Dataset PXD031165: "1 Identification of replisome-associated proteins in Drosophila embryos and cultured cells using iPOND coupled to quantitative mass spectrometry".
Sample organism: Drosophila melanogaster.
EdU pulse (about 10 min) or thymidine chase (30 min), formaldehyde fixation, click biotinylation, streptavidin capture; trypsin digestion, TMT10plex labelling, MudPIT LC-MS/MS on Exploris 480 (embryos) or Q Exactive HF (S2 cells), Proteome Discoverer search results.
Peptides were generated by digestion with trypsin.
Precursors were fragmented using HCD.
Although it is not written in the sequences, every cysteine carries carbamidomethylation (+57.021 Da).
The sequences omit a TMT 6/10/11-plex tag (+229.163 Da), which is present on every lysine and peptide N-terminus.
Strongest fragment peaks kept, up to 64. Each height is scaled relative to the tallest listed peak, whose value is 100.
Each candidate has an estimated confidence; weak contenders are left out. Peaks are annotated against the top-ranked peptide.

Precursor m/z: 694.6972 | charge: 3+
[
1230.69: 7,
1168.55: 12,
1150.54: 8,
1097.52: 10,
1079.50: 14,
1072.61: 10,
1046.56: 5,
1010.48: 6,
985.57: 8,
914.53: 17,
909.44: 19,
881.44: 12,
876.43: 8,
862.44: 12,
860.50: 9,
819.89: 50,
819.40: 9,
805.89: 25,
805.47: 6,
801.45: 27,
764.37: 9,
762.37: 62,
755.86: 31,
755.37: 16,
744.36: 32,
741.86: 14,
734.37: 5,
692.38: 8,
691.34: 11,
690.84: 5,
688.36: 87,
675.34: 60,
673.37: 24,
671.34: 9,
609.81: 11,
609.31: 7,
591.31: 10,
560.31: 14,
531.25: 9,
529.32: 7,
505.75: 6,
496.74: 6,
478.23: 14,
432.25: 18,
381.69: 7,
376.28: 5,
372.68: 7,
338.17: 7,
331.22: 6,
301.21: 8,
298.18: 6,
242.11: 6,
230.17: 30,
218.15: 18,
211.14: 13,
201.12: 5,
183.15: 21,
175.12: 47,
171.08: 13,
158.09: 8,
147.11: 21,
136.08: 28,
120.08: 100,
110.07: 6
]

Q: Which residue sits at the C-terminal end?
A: R, arginine.

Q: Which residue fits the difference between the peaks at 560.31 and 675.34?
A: The gap comes to 115.03. The residue that fits is aspartate (D), residue mass 115.03.

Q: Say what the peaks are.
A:
120.08: immonium F
688.36: y6
762.37: b5
675.34: b4
175.12: y1
744.36: b5-H2O
230.17: cleaved tag
801.45: y7
183.15: int(IP-CO)
909.44: b6
432.25: b2
914.53: y8
560.31: b3
478.23: y4
1079.50: b8-H2O
211.14: int(IP)
881.44: a6
1168.55: b9
1072.61: y10
1097.52: b8
591.31: y5
671.34: y6-NH3
301.21: b1
158.09: y1-NH3
985.57: y9
1150.54: b9-H2O
298.18: int(PLS)
1010.48: b7
734.37: a5
201.12: int(LS)

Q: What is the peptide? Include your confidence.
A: AMQDSFTSAIIPLSTDR, confident

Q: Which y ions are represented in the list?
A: y1, y4, y5, y6, y7, y8, y9 and y10.

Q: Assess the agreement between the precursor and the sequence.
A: Error +1.5 ppm vs. calculated m/z 694.6961.